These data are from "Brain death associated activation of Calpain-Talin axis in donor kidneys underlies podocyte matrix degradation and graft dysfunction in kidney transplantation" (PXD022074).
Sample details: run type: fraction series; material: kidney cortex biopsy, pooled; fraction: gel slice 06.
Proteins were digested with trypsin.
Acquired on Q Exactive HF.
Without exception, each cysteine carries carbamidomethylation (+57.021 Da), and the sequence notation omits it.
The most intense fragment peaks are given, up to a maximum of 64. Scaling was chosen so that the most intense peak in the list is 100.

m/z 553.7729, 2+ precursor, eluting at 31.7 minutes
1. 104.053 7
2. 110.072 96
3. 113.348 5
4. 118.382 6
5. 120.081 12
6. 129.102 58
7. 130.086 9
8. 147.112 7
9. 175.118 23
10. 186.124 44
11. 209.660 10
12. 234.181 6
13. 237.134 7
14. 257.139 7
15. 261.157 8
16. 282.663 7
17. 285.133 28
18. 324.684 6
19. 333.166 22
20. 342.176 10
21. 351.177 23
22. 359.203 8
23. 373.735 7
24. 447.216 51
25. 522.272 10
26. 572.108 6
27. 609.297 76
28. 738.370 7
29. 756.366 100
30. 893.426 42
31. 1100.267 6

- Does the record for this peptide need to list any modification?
  No, nothing to report.

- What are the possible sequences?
  NVHFSYPSR
Estimated confidence: 99%

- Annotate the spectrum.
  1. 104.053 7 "unassigned"
2. 110.072 96 "imm. H"
3. 113.348 5 "unassigned"
4. 118.382 6 "unassigned"
5. 120.081 12 "imm. F"
6. 129.102 58 "unassigned"
7. 130.086 9 "unassigned"
8. 147.112 7 "unassigned"
9. 175.118 23 "y1"
10. 186.124 44 "a2"
11. 209.660 10 "unassigned"
12. 234.181 6 "unassigned"
13. 237.134 7 "int VH"
14. 257.139 7 "int HF-CO"
15. 261.157 8 "unassigned"
16. 282.663 7 "unassigned"
17. 285.133 28 "int HF"
18. 324.684 6 "unassigned"
19. 333.166 22 "b3-H2O"
20. 342.176 10 "y3-NH3"
21. 351.177 23 "b3"
22. 359.203 8 "y3"
23. 373.735 7 "unassigned"
24. 447.216 51 "y7++"
25. 522.272 10 "y4"
26. 572.108 6 "unassigned"
27. 609.297 76 "y5"
28. 738.370 7 "unassigned"
29. 756.366 100 "y6"
30. 893.426 42 "y7"
31. 1100.267 6 "unassigned"

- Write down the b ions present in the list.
  b3.